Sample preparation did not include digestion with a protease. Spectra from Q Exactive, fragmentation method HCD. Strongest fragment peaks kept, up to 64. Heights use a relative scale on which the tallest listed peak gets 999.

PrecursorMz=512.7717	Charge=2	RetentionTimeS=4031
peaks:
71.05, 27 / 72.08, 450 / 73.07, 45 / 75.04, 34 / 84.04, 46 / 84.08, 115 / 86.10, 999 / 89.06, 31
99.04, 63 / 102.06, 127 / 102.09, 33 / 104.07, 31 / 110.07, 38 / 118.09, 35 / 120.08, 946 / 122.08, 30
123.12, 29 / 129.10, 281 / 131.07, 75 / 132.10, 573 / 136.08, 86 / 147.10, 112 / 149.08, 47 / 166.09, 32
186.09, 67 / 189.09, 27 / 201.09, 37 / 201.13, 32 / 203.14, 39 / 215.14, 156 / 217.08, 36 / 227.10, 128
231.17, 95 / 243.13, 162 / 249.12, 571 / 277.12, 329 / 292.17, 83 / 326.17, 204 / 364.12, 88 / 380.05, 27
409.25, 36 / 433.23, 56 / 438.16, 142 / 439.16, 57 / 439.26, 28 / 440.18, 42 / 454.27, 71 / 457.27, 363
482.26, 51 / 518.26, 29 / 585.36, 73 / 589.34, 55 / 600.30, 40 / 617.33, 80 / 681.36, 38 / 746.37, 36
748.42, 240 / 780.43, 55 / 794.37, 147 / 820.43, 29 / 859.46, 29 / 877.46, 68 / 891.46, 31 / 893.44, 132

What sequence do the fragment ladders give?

A precursor at m/z 512.7717 with charge 2+ means a neutral mass of 1023.529 Da.

Reading the y ions from the C-terminus, with water plus a proton (19.018) as the start:
y1 132.10: +113.08 = L/I
y2 231.17: +99.07 = V
y4 457.27: +226.10 = tentatively E + P, order unknown
y5 585.36: +128.09 = K
y6 748.42: +163.06 = Y
y7 877.46: +129.04 = E
Subtract the last y ion from the whole peptide (MH+): 147.08 = F

b series (read from the N-terminus; start 1.007, a proton):
b2 277.12: +276.11 = tentatively E + F, order unknown
b3 440.18: +163.06 = Y
b(n) 794.37: +354.19 = a stretch that the mass alone does not identify
b(n) 893.44: +99.07 = V
Remainder from the last b ion to MH+ minus water: 113.09 = L/I

These steps get as far as FEYK[gap 226.10]VL, leaving the gaps open. Read L as L or I.

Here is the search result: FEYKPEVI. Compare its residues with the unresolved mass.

Gap 226.10 -> PE (226.095)
Total: 1023.528 Da calculated, 1023.529 Da from the precursor.

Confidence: 99%
Annotation:
132.10	y(1)
231.17	y(2)
457.27	y(4)
585.36	y(5)
748.42	y(6)
877.46	y(7)
277.12	b(2)
440.18	b(3)
794.37	b(6)
893.44	b(7)
439.26	y(4)-H2O
859.46	y(7)-H2O
249.12	a(2)
227.10	internal-PE
292.17	internal-YK
326.17	internal-PEV
454.27	internal-KPEV
518.26	internal-EYKP
72.08	immonium V
84.04	immonium E-H2O
84.08	immonium K-NH3
86.10	immonium L/I
102.06	immonium E
120.08	immonium F
136.08	immonium Y